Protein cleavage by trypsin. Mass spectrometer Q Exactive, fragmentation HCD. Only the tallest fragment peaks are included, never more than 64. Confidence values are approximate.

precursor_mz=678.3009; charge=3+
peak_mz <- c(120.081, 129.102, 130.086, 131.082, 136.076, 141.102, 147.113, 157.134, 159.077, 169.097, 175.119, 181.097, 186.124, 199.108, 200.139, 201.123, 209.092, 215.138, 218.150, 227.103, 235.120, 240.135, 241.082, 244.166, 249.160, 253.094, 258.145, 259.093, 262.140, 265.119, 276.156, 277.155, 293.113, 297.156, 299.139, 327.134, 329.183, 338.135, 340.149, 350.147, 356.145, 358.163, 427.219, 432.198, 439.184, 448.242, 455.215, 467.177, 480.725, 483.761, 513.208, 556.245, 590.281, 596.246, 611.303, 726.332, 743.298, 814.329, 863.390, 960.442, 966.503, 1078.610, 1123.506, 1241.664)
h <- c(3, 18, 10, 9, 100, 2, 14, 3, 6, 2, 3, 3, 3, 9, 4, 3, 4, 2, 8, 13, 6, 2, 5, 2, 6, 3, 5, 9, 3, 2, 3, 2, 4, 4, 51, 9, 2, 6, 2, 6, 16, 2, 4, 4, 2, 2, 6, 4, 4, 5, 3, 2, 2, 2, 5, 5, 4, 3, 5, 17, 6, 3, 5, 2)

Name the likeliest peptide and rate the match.
YYEPEEVYPHDYTEAK
Match probability: 99%

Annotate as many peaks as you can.
- 129.102: y(1)-H2O+
- 130.086: y(1)-NH3+
- 136.076: immonium Y
- 147.113: y(1)+
- 199.108: internal EP-CO
- 200.139: y(2)-H2O+
- 201.123: y(2)-NH3+
- 209.092: internal EP-H2O
- 218.150: y(2)+
- 227.103: internal EP
- 235.120: internal PH
- 241.082: internal EE-H2O
- 253.094: internal HD
- 259.093: internal EE
- 265.119: internal YT
- 293.113: internal YE
- 299.139: a(2)+
- 327.134: b(2)+
- 329.183: y(3)-H2O+
- 338.135: internal EPE-H2O
- 340.149: internal EEV-H2O
- 350.147: internal PHD
- 356.145: internal EPE
- 358.163: internal EEV
- 432.198: y(7)++
- 448.242: y(4)+
- 455.215: internal PEEV
- 480.725: y(8)++
- 513.208: internal YPHD
- 611.303: y(5)+
- 726.332: y(6)+
- 743.298: internal PHDYTE
- 863.390: y(7)+
- 960.442: y(8)+
- 1123.506: y(9)+

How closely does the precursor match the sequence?
The deviation from the calculated m/z of 678.2985 is +3.5 ppm.

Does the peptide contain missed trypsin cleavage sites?
Missed cleavages: none.